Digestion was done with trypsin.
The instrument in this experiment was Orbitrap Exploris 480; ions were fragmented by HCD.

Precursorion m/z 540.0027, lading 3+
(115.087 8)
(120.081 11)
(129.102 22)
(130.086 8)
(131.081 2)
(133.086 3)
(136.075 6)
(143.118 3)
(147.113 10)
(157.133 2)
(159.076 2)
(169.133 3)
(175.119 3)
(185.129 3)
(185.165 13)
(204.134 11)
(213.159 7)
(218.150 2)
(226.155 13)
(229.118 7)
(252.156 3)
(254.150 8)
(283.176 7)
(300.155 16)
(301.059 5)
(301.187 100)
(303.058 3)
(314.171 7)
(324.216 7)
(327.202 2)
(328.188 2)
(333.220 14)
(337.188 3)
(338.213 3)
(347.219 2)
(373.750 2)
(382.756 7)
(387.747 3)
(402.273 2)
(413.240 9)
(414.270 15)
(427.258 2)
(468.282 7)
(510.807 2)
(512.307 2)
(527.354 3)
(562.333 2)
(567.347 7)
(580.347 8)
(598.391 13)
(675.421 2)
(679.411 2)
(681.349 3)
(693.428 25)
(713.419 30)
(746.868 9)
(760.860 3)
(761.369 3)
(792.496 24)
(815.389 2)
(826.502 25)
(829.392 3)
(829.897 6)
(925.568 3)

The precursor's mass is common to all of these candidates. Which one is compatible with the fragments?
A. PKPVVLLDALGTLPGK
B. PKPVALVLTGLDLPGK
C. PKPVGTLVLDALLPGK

Option C.

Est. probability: 99%
Fragment ions: {"147.11": "y1", "204.13": "y2", "301.19": "y3", "414.27": "y4", "527.35": "y5", "598.39": "y6", "713.42": "y7", "826.50": "y8", "925.57": "y9", "226.16": "b2", "580.35": "b6", "693.43": "b7", "347.22": "b7++", "792.50": "b8", "510.81": "b10++", "129.10": "y1-H2O", "130.09": "y1-NH3", "283.18": "y3-H2O", "562.33": "b6-H2O", "675.42": "b7-H2O", "338.21": "b7-H2O++", "387.75": "b8-H2O++", "131.08": "internal-GT-CO", "157.13": "internal-AL-CO", "159.08": "internal-GT", "185.13": "internal-AL", "185.17": "internal-LV-CO", "213.16": "internal-LV", "229.12": "internal-LD", "254.15": "internal-PVG", "300.16": "internal-LDA", "328.19": "internal-VLD", "413.24": "internal-LDAL", "468.28": "internal-PVGTL", "567.35": "internal-PVGTLV"}